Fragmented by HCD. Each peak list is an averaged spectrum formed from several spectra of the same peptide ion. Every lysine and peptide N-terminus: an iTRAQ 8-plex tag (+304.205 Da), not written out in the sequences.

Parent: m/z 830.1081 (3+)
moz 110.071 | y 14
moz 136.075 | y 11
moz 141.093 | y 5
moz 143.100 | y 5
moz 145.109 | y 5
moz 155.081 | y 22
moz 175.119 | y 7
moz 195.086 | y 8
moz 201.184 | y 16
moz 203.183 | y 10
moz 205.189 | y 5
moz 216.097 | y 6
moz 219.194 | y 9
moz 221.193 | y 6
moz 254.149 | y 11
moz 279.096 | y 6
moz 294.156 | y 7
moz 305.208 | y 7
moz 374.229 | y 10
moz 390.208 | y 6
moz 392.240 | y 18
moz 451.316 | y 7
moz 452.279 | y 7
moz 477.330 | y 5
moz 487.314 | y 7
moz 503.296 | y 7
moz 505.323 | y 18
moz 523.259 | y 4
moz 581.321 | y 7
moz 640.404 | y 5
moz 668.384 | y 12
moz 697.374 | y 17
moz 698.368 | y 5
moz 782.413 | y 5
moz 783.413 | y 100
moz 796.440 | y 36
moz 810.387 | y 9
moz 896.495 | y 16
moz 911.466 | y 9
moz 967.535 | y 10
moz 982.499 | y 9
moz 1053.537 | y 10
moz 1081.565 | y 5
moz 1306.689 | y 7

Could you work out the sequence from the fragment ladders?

With a charge of 3+, the precursor at m/z 830.1081 amounts to 2487.302 Da as a neutral molecule.

The y series is read from the C-terminus and starts from water plus a proton (19.018):
y1 175.119: +156.101 = R
y3 390.208: +215.089 = tentatively N + T, or Q + S, order unknown
y4 503.296: +113.088 = L/I
y6 697.374: +194.078 = tentatively G + H, order unknown
y7 796.440: +99.066 = V
y8 911.466: +115.026 = D
y9 982.499: +71.033 = A
y10 1053.537: +71.038 = A
y? 1306.689: +253.152 = tentatively P + R, order unknown
From the final y ion to the whole peptide (MH+): 1181.62 = an unassigned stretch

Reading the b ions from the N-terminus, with a proton (1.007) as the start:
b1 392.240: +391.233 = S with the terminal +304.21
b2 505.323: +113.083 = L/I
b3 668.384: +163.061 = Y
b4 783.413: +115.029 = D
b5 896.495: +113.082 = L/I
b6 967.535: +71.040 = A
b7 1081.565: +114.030 = N

From b 1081.565, y 1306.689 and the neutral mass: 101.06 = T

Putting the steps together: SLYDLANT(253.152 Da)AADV(194.078 Da)L(215.089 Da)R. This is not a full sequence. Mass does not tell L from I, so L stands for either.

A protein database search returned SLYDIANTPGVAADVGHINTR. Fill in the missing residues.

253.152 Da is PGV, whose residues add up to 253.143.
194.078 Da is GH, whose residues add up to 194.080.
215.089 Da is NT, whose residues add up to 215.091.
Its calculated mass is 2487.302 Da, and the precursor gives 2487.302.

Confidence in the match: confident
Matched peaks: 110.071 imm H; 136.075 imm Y; 155.081 int. PG; 175.119 y1; 195.086 int. GH; 216.097 int. NT; 254.149 int. PGV; 279.096 int. YD; 294.156 int. VGH; 305.208 tag ion; 390.208 y3; 392.240 b1; 477.330 a2; 487.314 b2-18; 503.296 y4; 505.323 b2; 640.404 a3; 668.384 b3; 697.374 y6; 698.368 y6 13C; 783.413 b4; 796.440 y7; 896.495 b5; 911.466 y8; 967.535 b6; 982.499 y9; 1053.537 y10; 1081.565 b7; 1306.689 y13